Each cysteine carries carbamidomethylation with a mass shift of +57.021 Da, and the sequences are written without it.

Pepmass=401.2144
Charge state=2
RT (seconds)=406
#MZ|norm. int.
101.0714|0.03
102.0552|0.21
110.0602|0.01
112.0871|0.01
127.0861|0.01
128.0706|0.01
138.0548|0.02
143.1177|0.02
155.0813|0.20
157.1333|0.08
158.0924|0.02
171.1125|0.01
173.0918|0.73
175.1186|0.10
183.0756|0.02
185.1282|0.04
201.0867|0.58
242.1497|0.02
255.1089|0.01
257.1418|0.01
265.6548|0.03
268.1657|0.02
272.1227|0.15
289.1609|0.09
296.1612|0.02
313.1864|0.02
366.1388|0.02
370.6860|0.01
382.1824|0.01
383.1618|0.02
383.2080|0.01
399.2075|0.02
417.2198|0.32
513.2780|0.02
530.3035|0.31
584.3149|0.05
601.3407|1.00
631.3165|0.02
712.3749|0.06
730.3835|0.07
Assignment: AEALQNR
Confidence: high, 99%
PTMs: none | Chemical formula: C32H56N12O12 | Calculated mass: 800.4141 Da | Intensity explained: 90% | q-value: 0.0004 | Organism: Marchantia polymorpha | Order not shown by the fragments: none
Marked peaks: 101.07 (immonium Q), 102.06 (immonium E), 112.09 (immonium R-NH3), 157.13 (int. AL-CO), 158.09 (y1-NH3), 173.09 (a2), 175.12 (y1), 183.08 (b2-H2O), 185.13 (int. AL), 201.09 (b2), 242.15 (int. LQ), 257.14 (y4-NH3^2), 265.65 (y4^2), 272.12 (b3), 289.16 (y2), 313.19 (int. ALQ), 399.21 (y3-H2O), 417.22 (y3), 513.28 (y4-NH3), 530.30 (y4), 584.31 (y5-NH3), 601.34 (y5), 712.37 (y6-H2O), 730.38 (y6)

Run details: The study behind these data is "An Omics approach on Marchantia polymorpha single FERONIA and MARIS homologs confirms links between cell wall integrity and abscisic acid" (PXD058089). The sample was sourced from Marchantia polymorpha. Recorded for this sample: run type: fraction series; material: thallus with rhizoids; pooled conditions: Tak-1, Tak-2, Mpfer-1, Mpmri-1; extract: strong cation exchange fractionation; fraction: SCX fraction 5. Proteins were cut into peptides with trypsin. Mass spectrometer Q Exactive Plus, fragmentation HCD.